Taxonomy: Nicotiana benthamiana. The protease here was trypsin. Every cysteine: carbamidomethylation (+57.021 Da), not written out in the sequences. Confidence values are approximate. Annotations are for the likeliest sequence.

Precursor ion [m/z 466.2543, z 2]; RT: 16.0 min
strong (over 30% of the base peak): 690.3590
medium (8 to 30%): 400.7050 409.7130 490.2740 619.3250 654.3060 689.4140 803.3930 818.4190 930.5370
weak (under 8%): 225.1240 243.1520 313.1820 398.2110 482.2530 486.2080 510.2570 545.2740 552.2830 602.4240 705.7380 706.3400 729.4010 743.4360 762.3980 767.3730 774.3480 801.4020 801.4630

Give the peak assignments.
[(490.2740, "y4"), (619.3250, "y5"), (690.3590, "y6"), (818.4190, "y7"), (409.7130, "y7 2+"), (313.1820, "b3"), (801.4020, "y7-NH3"), (400.7050, "y7-H2O 2+"), (225.1240, "b2-NH3")]

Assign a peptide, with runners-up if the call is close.
  LQAEIAMR [99%]

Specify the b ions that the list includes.
b3.

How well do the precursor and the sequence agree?
Since the calculated m/z is 466.2551, the error works out to -1.8 ppm.

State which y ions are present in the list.
y4, y5, y6 and y7.